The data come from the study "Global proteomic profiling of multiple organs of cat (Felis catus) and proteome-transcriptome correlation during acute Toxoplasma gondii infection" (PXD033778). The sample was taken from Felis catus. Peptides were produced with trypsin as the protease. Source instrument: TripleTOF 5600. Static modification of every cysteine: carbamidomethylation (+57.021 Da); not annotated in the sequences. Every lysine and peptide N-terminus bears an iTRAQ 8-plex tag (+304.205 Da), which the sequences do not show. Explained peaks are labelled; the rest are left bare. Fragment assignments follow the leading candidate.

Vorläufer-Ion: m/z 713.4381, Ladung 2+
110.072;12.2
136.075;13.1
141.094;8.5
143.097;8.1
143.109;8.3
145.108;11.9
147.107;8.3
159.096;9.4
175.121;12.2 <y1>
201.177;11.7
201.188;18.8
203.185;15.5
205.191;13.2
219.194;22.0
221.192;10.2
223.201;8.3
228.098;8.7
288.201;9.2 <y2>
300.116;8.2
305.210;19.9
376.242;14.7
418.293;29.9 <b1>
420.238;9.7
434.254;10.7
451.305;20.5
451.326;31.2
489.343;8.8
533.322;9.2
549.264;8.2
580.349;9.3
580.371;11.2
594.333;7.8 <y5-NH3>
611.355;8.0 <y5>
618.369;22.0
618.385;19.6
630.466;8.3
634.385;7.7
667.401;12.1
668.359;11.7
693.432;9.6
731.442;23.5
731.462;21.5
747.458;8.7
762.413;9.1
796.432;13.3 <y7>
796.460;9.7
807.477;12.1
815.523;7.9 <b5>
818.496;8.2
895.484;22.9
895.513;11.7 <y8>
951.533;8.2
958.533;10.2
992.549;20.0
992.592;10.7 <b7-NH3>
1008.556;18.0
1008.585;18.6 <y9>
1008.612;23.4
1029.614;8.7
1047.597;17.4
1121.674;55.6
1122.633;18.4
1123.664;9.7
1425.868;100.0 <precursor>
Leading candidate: LLVQGPPELR (probable)
Chemical formula: C58[13C]7H112N17[15N]O17 | Monoisotopic mass: 1424.8658 Da | Explained intensity: 24% | Organism: Felis catus